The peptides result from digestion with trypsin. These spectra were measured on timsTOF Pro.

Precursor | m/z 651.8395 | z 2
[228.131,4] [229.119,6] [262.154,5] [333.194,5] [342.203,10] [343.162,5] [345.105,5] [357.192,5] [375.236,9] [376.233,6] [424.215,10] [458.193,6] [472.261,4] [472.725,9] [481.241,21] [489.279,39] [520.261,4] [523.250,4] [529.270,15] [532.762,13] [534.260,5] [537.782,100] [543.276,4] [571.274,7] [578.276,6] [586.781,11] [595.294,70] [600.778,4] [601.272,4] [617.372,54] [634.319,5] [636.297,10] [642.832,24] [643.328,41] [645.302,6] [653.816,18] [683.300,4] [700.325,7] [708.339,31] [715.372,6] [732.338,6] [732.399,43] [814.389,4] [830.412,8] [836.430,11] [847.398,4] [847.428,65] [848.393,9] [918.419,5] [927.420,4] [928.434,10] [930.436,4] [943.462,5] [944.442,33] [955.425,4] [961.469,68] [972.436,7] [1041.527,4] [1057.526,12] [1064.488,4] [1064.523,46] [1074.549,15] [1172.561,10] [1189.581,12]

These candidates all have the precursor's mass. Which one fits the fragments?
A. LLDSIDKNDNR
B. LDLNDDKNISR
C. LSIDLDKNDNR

Answer: B

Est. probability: 99%
Peak annotations:
| m/z | ion |
|---|---|
| 262.154 | y2 |
| 375.236 | y3 |
| 489.279 | y4 |
| 617.372 | y5 |
| 732.399 | y6 |
| 847.428 | y7 |
| 424.215 | y7(2+) |
| 961.469 | y8 |
| 481.241 | y8(2+) |
| 1074.549 | y9 |
| 537.782 | y9(2+) |
| 1189.581 | y10 |
| 595.294 | y10(2+) |
| 229.119 | b2 |
| 342.203 | b3 |
| 571.274 | b5 |
| 814.389 | b7 |
| 928.434 | b8 |
| 1041.527 | b9 |
| 715.372 | y6-17 |
| 830.412 | y7-17 |
| 943.462 | y8-18 |
| 944.442 | y8-17 |
| 472.725 | y8-17(2+) |
| 1057.526 | y9-17 |
| 529.270 | y9-17(2+) |
| 1172.561 | y10-17 |
| 586.781 | y10-17(2+) |
| 543.276 | a5 |
| 642.832 | prec-18(2+) |
| 643.328 | prec-17(2+) |
| 343.162 | internal-DLN |
| 345.105 | internal-NDD |